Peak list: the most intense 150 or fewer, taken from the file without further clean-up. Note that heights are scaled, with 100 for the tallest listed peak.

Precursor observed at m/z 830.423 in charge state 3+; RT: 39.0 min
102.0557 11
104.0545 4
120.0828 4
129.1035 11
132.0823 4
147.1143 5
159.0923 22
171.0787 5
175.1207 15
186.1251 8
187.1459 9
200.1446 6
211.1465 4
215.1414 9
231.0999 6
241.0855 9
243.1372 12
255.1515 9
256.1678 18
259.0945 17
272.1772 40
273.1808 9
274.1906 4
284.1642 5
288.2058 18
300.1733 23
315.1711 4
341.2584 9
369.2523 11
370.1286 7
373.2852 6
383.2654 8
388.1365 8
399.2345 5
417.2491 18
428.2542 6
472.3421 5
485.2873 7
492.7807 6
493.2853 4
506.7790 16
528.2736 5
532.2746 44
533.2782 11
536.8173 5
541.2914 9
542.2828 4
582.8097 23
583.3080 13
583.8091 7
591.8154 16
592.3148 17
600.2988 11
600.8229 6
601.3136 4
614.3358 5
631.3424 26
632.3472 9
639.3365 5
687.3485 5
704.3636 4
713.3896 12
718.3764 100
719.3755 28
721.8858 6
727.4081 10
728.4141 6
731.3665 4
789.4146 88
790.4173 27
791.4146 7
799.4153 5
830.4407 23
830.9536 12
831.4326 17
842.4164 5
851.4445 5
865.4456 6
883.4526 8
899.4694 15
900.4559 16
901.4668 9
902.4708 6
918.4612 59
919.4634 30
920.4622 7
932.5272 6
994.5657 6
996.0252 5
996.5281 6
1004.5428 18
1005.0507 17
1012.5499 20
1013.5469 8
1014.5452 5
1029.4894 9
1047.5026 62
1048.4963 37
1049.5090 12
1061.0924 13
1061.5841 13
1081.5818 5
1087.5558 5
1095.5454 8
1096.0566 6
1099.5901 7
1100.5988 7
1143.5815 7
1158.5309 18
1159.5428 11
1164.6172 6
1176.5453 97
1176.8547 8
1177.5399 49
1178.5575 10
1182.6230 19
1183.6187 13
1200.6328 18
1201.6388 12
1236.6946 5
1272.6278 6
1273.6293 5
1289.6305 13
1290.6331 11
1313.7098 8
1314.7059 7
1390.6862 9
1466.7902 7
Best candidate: WIGKELGDLSTIEEEASVDEIR, probability 0.99
Formula: C108H173N27O40; Bond coverage: 18 of 21; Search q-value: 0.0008; From protein: Acetyl-CoA synthetase (SAMN02745219_02866, A0A1M6KFQ1); Protein positions: 618-639; Precursor neutral mass: 2488.247 Da; Stretches of unproven order: W1-I2, G3-K4, G7-D8
Ions assigned: 102.0557 = imm E, 159.0923 = imm W, 175.1207 = y(1)+, 186.1251 = int. GK, 187.1459 = int. TI-CO, 215.1414 = int. TI, 231.0999 = int. EE-CO, 241.0855 = int. EE-H2O, 243.1372 = int. EL, 259.0945 = int. EE, 272.1772 = a(2)+, 273.1808 = a(2)+ isotope, 288.2058 = y(2)+, 300.1733 = b(2)+, 315.1711 = int. GKE, 370.1286 = int. EEE-H2O, 388.1365 = int. EEE, 399.2345 = y(3)-H2O+, 417.2491 = y(3)+, 428.2542 = int. IGKE, 485.2873 = b(4)+, 506.7790 = b(9)++, 532.2746 = y(4)+, 533.2782 = y(4)+ isotope, 541.2914 = b(10)-H2O++, 591.8154 = b(11)-H2O++, 592.3148 = b(11)-NH3++, 600.8229 = b(11)++, 614.3358 = b(5)+, 631.3424 = y(5)+, 632.3472 = y(5)+ isotope, 718.3764 = y(6)+, 719.3755 = y(6)+ isotope, 721.8858 = b(13)++, 727.4081 = b(6)+, 728.4141 = b(6)+ isotope, 789.4146 = y(7)+, 790.4173 = y(7)+ isotope, 791.4146 = y(7)+ 2nd isotope, 842.4164 = b(15)-NH3++, 899.4694 = b(8)+, 900.4559 = y(8)-H2O+, 901.4668 = y(8)-H2O+ isotope, 902.4708 = y(8)-H2O+ 2nd isotope, 918.4612 = y(8)+, 919.4634 = y(8)+ isotope, 920.4622 = y(8)+ 2nd isotope, 1012.5499 = b(9)+, 1013.5469 = b(9)+ isotope, 1014.5452 = b(9)+ 2nd isotope, 1029.4894 = y(9)-H2O+, 1047.5026 = y(9)+, 1081.5818 = b(10)-H2O+, 1095.5454 = y(20)++, 1096.0566 = y(20)++ isotope, 1099.5901 = b(10)+, 1100.5988 = b(10)+ isotope, 1143.5815 = y(21)-NH3++, 1158.5309 = y(10)-H2O+, 1159.5428 = y(10)-H2O+ isotope, 1176.5453 = y(10)+, 1177.5399 = y(10)+ isotope, 1182.6230 = b(11)-H2O+, 1183.6187 = b(11)-H2O+ isotope, 1200.6328 = b(11)+, 1201.6388 = b(11)+ isotope, 1289.6305 = y(11)+, 1290.6331 = y(11)+ isotope, 1313.7098 = b(12)+, 1314.7059 = b(12)+ isotope, 1390.6862 = y(12)+

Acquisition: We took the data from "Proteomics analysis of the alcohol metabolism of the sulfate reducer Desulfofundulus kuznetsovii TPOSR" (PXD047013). The specimen is from Desulfofundulus sp. TPOSR. Proteins were proteolysed with trypsin. The measurements used Orbitrap Exploris 480 as the mass spectrometer and HCD for fragmentation.